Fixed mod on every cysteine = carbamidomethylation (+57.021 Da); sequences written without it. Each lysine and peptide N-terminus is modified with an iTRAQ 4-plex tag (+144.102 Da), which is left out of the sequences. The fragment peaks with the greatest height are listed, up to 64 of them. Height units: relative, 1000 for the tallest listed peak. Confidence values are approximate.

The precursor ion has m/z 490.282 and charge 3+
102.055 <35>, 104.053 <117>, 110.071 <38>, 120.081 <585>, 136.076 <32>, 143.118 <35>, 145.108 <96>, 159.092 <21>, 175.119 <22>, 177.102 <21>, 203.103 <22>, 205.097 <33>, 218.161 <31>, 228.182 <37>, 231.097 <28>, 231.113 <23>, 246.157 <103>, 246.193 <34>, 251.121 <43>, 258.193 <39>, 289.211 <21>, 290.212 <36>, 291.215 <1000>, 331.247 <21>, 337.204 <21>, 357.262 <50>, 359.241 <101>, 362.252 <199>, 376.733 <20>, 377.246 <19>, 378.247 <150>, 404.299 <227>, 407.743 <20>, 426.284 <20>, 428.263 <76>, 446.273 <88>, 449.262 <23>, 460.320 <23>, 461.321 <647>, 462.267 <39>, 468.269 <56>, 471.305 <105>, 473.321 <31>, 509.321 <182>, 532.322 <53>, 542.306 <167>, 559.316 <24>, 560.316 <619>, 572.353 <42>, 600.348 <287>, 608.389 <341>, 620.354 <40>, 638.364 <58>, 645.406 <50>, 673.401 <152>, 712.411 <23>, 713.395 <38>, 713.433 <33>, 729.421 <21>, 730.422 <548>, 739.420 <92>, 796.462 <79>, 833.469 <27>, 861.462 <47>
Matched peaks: 291.215 = y1 +K | 404.299 = y2 +I | 461.321 = y3 +G | 608.389 = y4 +F | 246.157 = b1 +T | 359.241 = b2 +I | 446.273 = b3 +S | 560.316 = b4 +N | 673.401 = b5 +L | 730.422 = b6 +G | 861.462 = b7 +M | 428.263 = b3-H2O | 542.306 = b4-H2O | 712.411 = b6-H2O | 713.395 = b6-NH3 | 218.161 = a1 | 331.247 = a2 | 532.322 = a4 | 645.406 = a5 | 833.469 = a7 | 177.102 = internal-FG-CO | 205.097 = internal-FG | 104.053 = imm M | 120.081 = imm F | 145.108 = intact tag
Possible identities:
1) TISNLGMFGIK (prob. 0.90)
Molecular formula: C61[13C]6H113N15[15N]2O17S
Backbone bonds with an ion: 10 of 10
Source protein: Dihydrolipoyllysine-residue acetyltransferase component of pyruvate dehydrogenase complex, mitochondrial (Dlat, Q8BMF4)
Position in protein: 559-569
Neutral mass: 1467.824 Da
Peptide ends: one end was not made by the enzyme

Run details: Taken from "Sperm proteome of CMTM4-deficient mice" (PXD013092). Origin (species): Mus musculus. Recorded for this sample: material: sperm; itraq mix: Cmtm4 knockout and wild type. enzyme=trypsin. The instrument was Q Exactive.